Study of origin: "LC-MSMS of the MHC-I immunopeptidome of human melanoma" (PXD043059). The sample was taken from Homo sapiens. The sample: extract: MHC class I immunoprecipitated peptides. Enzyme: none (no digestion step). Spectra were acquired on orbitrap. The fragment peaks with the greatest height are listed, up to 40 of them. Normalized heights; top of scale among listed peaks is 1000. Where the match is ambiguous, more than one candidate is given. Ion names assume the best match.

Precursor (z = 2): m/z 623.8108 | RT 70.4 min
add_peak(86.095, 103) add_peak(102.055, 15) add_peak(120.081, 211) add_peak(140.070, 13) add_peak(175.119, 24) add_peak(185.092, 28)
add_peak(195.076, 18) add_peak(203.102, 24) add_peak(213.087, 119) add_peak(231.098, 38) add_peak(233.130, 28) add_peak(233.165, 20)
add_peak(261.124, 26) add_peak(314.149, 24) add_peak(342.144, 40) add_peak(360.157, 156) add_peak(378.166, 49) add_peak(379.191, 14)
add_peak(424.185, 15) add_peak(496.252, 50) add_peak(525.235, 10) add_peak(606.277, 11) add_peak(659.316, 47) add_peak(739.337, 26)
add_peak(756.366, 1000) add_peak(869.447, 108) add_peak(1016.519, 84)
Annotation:
175.119,y1 +R
496.252,y4 +YTG
659.316,y5 +Y
756.366,y6 +P
869.447,y7 +L
1016.519,y8 +F
231.098,b2 +ET
378.166,b3 +F
739.337,y6-NH3
213.087,b2-H2O
360.157,b3-H2O
102.055,a1
203.102,a2
233.130,internal-PY-CO
261.124,internal-PY
424.185,internal-PYY
525.235,internal-PYYT
86.095,imm. L/I
120.081,imm. F
Top hit: ETFLPYYTGR (0.99)
Mods: none
Elemental formula: C59H83N13O17
Calculated monoisotopic mass: 1245.6030 Da
Precursor mass error: +3.3 ppm
Cleavages seen: 6 of 9
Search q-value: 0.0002
Protein match: ABC-type oligopeptide transporter ABCB9 (ABCB9, Q9NP78)
Position in protein: 202-211
Residues whose order the peaks leave open: E1-T2, Y7-G9